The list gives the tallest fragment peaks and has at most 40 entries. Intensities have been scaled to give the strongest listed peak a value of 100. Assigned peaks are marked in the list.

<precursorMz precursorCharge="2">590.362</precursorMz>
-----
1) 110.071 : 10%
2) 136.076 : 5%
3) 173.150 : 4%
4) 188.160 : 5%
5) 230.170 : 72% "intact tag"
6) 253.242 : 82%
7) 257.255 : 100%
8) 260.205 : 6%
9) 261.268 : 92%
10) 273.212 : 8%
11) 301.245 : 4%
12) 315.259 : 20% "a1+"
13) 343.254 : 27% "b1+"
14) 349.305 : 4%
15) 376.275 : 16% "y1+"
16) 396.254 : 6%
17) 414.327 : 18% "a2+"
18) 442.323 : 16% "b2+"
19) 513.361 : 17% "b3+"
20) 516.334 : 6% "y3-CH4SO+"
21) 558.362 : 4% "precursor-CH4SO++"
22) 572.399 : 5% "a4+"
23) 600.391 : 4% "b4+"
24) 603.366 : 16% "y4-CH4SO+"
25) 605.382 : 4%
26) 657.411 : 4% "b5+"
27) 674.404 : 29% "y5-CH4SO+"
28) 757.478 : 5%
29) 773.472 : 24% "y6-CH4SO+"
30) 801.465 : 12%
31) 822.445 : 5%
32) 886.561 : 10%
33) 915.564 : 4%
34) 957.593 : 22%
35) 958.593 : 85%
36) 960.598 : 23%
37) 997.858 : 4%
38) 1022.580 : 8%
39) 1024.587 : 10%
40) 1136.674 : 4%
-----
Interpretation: [TMT6plex]-LVASGM[Oxidation]K[TMT6plex] (confidence 99%)
Elemental formula: C46[13C]8H96N10[15N]2O14S
Theoretical neutral mass: 1178.7099 Da
Explained intensity: 35%
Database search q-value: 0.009
From protein: Uncharacterized protein (MGAL_10B077567, A0A8B6HIV7)
Precursor neutral mass: 1178.709 Da

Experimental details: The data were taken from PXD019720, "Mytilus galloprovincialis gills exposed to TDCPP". Sample origin: Mytilus galloprovincialis. Sample details: run type: fraction series; material: gills; mixed conditions: control, solvent control (acetone) and TDCPP 10 µg/L at 7 and 28 days; extract: high pH reversed-phase peptide fraction; fraction: fraction 7. The peptides come from proteins digested with trypsin. MS instrument: LTQ Orbitrap Elite.